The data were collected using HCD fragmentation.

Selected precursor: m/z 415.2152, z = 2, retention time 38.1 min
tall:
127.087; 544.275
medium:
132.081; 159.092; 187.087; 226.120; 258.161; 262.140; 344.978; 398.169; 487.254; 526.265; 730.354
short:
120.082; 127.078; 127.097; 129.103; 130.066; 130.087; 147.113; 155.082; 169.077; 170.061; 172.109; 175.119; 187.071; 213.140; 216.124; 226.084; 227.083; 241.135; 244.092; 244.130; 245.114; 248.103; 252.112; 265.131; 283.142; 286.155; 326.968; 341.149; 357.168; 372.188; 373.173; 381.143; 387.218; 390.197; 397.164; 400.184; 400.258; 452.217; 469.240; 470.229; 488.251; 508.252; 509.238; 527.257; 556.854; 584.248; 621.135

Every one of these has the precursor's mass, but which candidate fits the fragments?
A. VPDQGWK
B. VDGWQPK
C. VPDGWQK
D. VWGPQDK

Choice D, VWGPQDK. The matched b and y ions number 2 for A, 2 for B, 2 for C and 8 for D.

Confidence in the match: 0.99
Annotation: y5+ (544.275), internal GP-CO (127.087), a2+ (258.161), y6+ (730.354), internal GPQD (398.169), y4+ (487.254), internal PQ (226.120), imm W (159.092), y2+ (262.140), y5-H2O+ (526.265), y3-NH3+ (373.173), b2+ (286.155), y6-NH3++ (357.168), y1-H2O+ (129.103), internal PQD (341.149), internal GP (155.082), internal GPQ (283.142), y1+ (147.113), y4-H2O+ (469.240), y3-H2O+ (372.188), y1-NH3+ (130.087), internal QD (244.092), y3+ (390.197), y4-NH3+ (470.229), y4++ (244.130), y2-NH3+ (245.114)